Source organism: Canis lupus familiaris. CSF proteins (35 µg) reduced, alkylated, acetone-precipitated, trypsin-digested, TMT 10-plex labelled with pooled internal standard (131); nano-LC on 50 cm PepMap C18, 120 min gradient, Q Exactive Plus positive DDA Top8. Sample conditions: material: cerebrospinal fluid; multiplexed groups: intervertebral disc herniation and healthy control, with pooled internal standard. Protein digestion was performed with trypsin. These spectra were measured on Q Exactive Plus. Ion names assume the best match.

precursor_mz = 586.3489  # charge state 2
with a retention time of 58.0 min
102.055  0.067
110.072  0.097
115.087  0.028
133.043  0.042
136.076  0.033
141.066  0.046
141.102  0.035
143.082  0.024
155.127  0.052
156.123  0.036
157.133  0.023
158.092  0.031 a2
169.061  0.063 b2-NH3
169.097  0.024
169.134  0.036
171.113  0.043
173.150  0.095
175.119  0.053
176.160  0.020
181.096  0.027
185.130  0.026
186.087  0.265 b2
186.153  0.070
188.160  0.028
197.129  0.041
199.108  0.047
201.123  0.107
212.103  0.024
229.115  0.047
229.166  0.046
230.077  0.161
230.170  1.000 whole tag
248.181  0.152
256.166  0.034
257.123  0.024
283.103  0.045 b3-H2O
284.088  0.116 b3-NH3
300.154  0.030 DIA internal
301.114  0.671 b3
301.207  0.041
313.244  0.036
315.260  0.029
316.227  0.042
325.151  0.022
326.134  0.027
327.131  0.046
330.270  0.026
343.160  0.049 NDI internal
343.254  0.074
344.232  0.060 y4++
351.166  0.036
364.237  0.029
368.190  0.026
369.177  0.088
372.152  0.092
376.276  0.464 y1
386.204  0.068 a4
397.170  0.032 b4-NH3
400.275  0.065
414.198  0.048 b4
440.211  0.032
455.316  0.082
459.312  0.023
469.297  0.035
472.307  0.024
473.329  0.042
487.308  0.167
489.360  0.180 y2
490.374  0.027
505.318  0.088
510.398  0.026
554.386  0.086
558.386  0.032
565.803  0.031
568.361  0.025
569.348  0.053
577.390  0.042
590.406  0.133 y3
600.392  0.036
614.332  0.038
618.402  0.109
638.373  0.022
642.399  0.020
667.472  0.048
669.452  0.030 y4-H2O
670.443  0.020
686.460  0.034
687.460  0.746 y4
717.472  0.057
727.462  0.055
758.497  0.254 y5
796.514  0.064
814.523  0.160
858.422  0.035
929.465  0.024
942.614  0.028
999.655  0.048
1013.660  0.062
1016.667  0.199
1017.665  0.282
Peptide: ANDIAPTLK(+229.16) [confident]
Chemical formula: C49[13C]4H91N12[15N]O16
Calculated mass: 1170.6811 Da
Mass error: +1.8 ppm
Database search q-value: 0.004
Measured neutral mass: 1170.683 Da
Order not fixed by the main ion series: A1-N2